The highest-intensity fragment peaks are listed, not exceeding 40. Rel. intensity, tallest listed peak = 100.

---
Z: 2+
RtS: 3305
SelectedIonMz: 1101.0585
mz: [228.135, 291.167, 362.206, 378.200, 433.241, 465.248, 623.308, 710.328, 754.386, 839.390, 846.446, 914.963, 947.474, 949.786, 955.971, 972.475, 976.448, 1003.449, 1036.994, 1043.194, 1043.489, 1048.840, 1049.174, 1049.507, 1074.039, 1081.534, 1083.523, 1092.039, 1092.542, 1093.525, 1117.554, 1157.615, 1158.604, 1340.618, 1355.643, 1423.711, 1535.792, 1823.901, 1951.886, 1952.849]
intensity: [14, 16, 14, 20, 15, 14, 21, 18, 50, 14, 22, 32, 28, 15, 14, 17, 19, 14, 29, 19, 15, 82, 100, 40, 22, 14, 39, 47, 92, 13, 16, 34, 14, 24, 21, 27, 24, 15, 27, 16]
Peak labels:
291.167,y3 +SGK
378.200,y4 +S
623.308,y7 +SSA
710.328,y8 +S
1043.489,y11 +GLY
1355.643,y14 +PSQ
914.963,y18^2
972.475,y19^2 +D
1036.994,y20^2 +E
846.446,b7
1158.604,b10 +PSQ
1823.901,b17
955.971,b18^2 +S
1092.039,p-H2O^2
1092.542,p-NH3^2
Putative peptide: KEDLFGRPSQGLYSSSASSGK
Match confidence: 90%
Modified residues: none
Elemental formula: C94H149N27O34
Calculated mass: 2200.0760 Da
Precursor mass error: +12.0 ppm
Share of listed intensity explained: 36%
Taxon: Homo sapiens

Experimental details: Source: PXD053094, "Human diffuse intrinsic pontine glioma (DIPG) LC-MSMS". The biological material was derived from Homo sapiens. Sample conditions: material: anti-Flag immunoprecipitate from whole-cell lysate; extract: Flag affinity pull-down, SDS-PAGE gel bands. Digested with trypsin. Fragment spectra were generated by HCD and measured on Q Exactive HF.